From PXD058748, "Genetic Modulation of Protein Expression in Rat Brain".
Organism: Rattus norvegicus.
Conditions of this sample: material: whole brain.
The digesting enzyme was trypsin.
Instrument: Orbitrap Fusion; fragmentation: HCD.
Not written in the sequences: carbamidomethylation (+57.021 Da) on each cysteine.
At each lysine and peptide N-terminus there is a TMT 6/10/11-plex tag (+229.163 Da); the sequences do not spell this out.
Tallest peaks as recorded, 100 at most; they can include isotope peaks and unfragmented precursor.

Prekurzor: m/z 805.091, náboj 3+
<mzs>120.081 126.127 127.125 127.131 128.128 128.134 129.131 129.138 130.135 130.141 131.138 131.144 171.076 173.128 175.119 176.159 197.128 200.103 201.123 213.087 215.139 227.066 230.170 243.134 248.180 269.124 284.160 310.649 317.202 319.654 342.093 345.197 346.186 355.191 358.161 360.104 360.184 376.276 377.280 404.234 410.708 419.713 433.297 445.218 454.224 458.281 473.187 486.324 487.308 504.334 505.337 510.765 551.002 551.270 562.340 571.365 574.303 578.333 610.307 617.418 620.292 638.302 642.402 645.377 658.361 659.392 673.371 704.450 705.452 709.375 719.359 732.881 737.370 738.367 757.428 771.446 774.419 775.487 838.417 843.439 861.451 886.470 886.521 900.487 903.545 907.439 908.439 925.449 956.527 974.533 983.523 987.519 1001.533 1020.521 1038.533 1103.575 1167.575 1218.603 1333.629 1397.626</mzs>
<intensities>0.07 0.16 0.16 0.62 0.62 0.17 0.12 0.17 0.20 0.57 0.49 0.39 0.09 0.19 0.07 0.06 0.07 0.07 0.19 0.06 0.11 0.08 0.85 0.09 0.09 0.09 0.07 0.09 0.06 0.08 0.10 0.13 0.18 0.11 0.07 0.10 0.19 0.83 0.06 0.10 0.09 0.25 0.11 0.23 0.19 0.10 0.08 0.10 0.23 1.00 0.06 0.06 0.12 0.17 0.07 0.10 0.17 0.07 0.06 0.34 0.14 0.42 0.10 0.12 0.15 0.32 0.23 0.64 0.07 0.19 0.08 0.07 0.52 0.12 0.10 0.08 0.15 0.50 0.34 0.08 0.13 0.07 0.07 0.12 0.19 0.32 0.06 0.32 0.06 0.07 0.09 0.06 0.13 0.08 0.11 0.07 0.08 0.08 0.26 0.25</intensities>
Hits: {"SSM[Oxidation]SVTSLEDDLQASIQK": "99%"}
Mods: oxidation on M3
Taxon: Rattus norvegicus
Precursor neutral mass: 2412.251 Da
Order taken from the database: none
Annotation:
m/z 376.276: y1
m/z 504.334: y2
m/z 617.418: y3
m/z 704.450: y4
m/z 775.487: y5
m/z 903.545: y6
m/z 317.202: b1
m/z 404.234: b2
m/z 551.270: b3
m/z 638.302: b4
m/z 737.370: b5
m/z 838.417: b6
m/z 925.449: b7
m/z 1038.533: b8
m/z 1167.575: b9
m/z 1397.626: b11
m/z 486.324: y2-H2O
m/z 487.308: y2-NH3
m/z 886.521: y6-NH3
m/z 574.303: b4-CH4SO
m/z 620.292: b4-H2O
m/z 673.371: b5-CH4SO
m/z 719.359: b5-H2O
m/z 774.419: b6-CH4SO
m/z 861.451: b7-CH4SO
m/z 907.439: b7-H2O
m/z 974.533: b8-CH4SO
m/z 1020.521: b8-H2O
m/z 1103.575: b9-CH4SO
m/z 1218.603: b10-CH4SO
m/z 1333.629: b11-CH4SO
m/z 610.307: a4
m/z 709.375: a5
m/z 173.128: internal VT-CO
m/z 200.103: internal QA
m/z 201.123: internal VT
m/z 215.139: internal LE-CO
m/z 243.134: internal LE
m/z 342.093: internal EDD-H2O
m/z 358.161: internal LED
m/z 360.104: internal EDD
m/z 473.187: internal LEDD
m/z 230.170: tag ion
m/z 126.127: reporter ion
m/z 127.125: reporter ion
m/z 127.131: reporter ion
m/z 128.128: reporter ion
m/z 128.134: reporter ion
m/z 129.131: reporter ion
m/z 129.138: reporter ion
m/z 130.135: reporter ion
m/z 130.141: reporter ion
m/z 131.138: reporter ion
m/z 131.144: reporter ion
m/z 377.280: y1 13C
m/z 505.337: y2 13C
m/z 705.452: y4 13C
m/z 738.367: b5 13C
m/z 908.439: b7-H2O 13C
Looks chimeric with: DIIAEETPVLTQTLPEGK, charge 3, m/z 804.79; its peaks: y2 433.297, b2 458.281, y3 562.340, b3 571.365, b4 642.402, y4 659.392, b5 771.446, b6 900.487, b7 1001.533